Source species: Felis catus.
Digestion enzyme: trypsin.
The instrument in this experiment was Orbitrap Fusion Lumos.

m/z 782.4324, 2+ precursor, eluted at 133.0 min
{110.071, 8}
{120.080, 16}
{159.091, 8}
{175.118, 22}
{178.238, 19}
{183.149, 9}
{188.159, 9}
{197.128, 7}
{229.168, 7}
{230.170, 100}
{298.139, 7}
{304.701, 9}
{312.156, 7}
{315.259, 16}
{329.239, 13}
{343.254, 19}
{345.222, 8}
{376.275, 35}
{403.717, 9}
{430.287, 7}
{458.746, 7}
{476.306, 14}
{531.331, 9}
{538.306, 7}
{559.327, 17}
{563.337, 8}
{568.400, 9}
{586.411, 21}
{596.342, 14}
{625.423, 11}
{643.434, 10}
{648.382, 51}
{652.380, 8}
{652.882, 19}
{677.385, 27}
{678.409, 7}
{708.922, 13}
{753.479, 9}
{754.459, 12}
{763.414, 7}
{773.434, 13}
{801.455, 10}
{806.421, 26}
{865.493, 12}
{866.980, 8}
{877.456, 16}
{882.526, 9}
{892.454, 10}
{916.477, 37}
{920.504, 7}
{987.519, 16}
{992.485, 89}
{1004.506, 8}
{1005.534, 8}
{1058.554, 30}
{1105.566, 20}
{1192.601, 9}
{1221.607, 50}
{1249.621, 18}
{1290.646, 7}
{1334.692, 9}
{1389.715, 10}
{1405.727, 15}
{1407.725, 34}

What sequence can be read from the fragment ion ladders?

Precursor neutral mass is 1562.850 Da (m/z 782.4324, charge state 2+).

Take water plus a proton (19.018) as the start and read the y series from the C-terminus:
y1 175.118: +156.100 = R
y 648.382: +473.264 = residues left unassigned
y 763.414: +115.032 = D
y 892.454: +129.040 = E
y 1005.534: +113.080 = L/I
y 1221.607: +216.073 = maybe D + T, or E + S; order not shown
Beyond the last y ion, up to the whole peptide (MH+): 342.25 = L/I with the terminal +229.16

Reading from the N-terminal end, the b series starts at a proton (1.007):
b1 343.254: +342.247 = L/I with the terminal +229.16
b2 430.287: +87.033 = S
b3 559.327: +129.040 = E
b5 801.455: +242.128 = maybe E + L/I; order not shown
b6 916.477: +115.022 = D
b7 987.519: +71.042 = A
b8 1058.554: +71.035 = A

From b 1058.554, y 175.118 and the neutral mass: 331.19 = residues left unassigned

Partial sequence: [TMT6plex]-LSELEDAA{331.19}R. Mass does not tell L from I, so L stands for either.

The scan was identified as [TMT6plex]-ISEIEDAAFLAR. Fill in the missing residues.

FLA accounts for the 331.19 gap (calc. 331.190).
Calculated mass 1562.851 Da; observed 1562.850 Da.

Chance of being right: 99%
Explained peaks: Imm-F at 120.080, y1+ at 175.118, tag ion at 230.170, a1+ at 315.259, b1+ at 343.254, b2+ at 430.287, a3+ at 531.331, b3+ at 559.327, y6+ at 648.382, y7+ at 763.414, precursor-H2O++ at 773.434, b5+ at 801.455, y8+ at 892.454, b6+ at 916.477, b7+ at 987.519, y9+ at 1005.534, b8+ at 1058.554, y11+ at 1221.607